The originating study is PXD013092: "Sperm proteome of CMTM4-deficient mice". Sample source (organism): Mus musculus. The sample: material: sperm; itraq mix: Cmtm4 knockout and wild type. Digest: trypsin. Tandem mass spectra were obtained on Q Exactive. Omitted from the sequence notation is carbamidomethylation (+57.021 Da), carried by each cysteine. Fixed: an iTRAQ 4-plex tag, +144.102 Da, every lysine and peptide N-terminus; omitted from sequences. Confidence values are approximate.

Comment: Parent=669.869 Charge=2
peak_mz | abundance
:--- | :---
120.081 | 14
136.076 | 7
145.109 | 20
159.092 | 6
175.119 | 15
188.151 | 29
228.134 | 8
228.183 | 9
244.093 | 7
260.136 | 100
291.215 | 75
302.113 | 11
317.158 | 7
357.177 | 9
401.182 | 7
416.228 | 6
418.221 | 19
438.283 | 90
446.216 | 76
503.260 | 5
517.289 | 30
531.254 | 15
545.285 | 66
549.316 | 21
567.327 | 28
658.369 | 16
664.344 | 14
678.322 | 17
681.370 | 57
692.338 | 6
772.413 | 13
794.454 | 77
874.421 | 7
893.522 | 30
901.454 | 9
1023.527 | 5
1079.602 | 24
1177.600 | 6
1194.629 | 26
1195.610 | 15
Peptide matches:
1. DWVLNEFK 0.99
Chemical formula: C58[13C]6H95N13[15N]2O16
Taxon: Mus musculus
Measured neutral mass: 1337.723 Da
Residues the ladder does not order: none
Fragment assignments: 291.215 is y1; 438.283 is y2; 567.327 is y3; 681.370 is y4; 794.454 is y5; 893.522 is y6; 1079.602 is y7; 260.136 is b1; 446.216 is b2; 545.285 is b3; 658.369 is b4; 772.413 is b5; 901.454 is b6; 549.316 is y3-H2O; 664.344 is y4-NH3; 418.221 is a2; 517.289 is a3; 228.134 is int. LN; 244.093 is int. NE; 357.177 is int. LNE; 120.081 is imm(F); 159.092 is imm(W); 145.109 is intact tag